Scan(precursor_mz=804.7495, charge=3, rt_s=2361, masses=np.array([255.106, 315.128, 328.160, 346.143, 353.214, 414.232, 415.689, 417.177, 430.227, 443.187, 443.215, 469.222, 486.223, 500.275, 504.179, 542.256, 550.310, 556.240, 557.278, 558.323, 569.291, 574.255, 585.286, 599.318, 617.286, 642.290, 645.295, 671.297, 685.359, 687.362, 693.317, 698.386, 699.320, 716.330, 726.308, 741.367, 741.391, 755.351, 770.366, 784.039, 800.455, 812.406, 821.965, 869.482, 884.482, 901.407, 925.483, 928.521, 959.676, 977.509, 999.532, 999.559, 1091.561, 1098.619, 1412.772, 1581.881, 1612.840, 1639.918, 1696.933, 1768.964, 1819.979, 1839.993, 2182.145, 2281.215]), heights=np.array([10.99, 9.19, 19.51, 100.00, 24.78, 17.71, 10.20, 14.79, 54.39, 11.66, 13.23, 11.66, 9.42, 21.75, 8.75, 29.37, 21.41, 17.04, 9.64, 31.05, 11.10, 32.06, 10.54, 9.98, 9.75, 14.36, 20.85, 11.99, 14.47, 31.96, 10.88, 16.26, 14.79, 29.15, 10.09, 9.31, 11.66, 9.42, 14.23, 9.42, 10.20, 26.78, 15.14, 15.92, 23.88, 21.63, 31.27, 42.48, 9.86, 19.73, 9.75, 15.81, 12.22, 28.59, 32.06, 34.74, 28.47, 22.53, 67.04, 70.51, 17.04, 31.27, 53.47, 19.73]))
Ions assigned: internal-DAAG at 315.128 | b3 at 346.143 | y4 at 430.227 | internal-VDLD at 443.215 | y10^2+ at 500.275 | b5-H2O at 556.240 | y5 at 558.323 | b5 at 574.255 | b6 at 645.295 | y6 at 687.362 | y15-NH3^2+ at 698.386 | b7 at 716.330 | b8-H2O at 755.351 | y7 at 800.455 | y20^2+ at 884.482 | b10 at 901.407 | y9 at 928.521 | y22^2+ at 977.509 | y10 at 999.559 | y24^2+ at 1091.561 | y11 at 1098.619 | y15 at 1412.772 | y18 at 1639.918 | y19 at 1696.933 | y24 at 2182.145 | y25 at 2281.215
Sequences that fit:
1. MVDLDAAGGAVSGGLVAGALEKPEGK	near certain
Elemental formula: C103H174N28O36S
Monoisotopic mass: 2411.2366 Da
Precursor error: -4.1 ppm
Matched intensity: 54%
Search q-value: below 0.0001
From protein: Zinc ribbon domain protein (CCNA_02211, A0A0H3CA43)
Position in protein: 1-26
Taxon: Caulobacter vibrioides
Residues whose order the peaks leave open: G9-A10, S12-L15, G18-A19, P23-K26

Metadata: Sample species: Caulobacter vibrioides NA1000. Experimental condition: strain: NA1000; material: whole cells. Digest: trypsin. MS instrument: timsTOF Pro.